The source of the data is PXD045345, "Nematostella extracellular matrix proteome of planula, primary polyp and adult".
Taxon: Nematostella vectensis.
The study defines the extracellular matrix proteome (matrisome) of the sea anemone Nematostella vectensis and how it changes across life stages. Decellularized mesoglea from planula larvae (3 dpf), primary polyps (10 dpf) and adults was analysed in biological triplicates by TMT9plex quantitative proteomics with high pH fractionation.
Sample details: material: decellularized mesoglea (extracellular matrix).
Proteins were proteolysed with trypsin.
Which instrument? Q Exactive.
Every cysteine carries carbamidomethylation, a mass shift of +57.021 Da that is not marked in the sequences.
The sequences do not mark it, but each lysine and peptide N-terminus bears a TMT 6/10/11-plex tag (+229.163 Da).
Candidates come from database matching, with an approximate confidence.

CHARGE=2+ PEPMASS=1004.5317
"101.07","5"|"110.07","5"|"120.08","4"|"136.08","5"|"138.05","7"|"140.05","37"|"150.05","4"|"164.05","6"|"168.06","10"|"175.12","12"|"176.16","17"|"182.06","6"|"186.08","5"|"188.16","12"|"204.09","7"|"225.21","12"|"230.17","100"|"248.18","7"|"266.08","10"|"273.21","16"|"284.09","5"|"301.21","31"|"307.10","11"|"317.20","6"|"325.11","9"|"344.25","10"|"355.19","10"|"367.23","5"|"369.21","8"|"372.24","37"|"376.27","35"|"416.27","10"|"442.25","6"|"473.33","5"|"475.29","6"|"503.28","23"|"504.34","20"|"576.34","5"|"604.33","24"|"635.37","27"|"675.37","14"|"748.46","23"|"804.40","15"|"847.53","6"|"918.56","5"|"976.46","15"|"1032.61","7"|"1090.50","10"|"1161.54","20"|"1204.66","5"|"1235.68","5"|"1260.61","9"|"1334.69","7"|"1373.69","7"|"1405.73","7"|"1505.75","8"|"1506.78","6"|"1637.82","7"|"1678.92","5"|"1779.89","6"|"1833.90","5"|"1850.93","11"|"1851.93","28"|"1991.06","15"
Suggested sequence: AAMTAEGDNAVLMQK - almost certain
Elemental formula: C79[13C]8H148N20[15N]2O27S2
Calculated monoisotopic mass: 2007.0535 Da
Matched intensity: 57%
Bonds covered: 13 of 14
Protein: Acyl-coenzyme A oxidase (NEMVEDRAFT_v1g86003, A7RLE0)
Residues: 399-413
Species: Nematostella vectensis
Specificity: one end was not made by the enzyme
Fragment assignments: 376.27 -> y1; 504.34 -> y2; 635.37 -> y3; 748.46 -> y4; 847.53 -> y5; 918.56 -> y6; 1032.61 -> y7; 1204.66 -> y9; 301.21 -> b1; 372.24 -> b2; 503.28 -> b3; 604.33 -> b4; 675.37 -> b5; 804.40 -> b6; 976.46 -> b8; 1090.50 -> b9; 1161.54 -> b10; 1260.61 -> b11; 1373.69 -> b12; 273.21 -> a1; 344.25 -> a2; 475.29 -> a3; 576.34 -> a4; 101.07 -> Imm-Q; 230.17 -> tag ion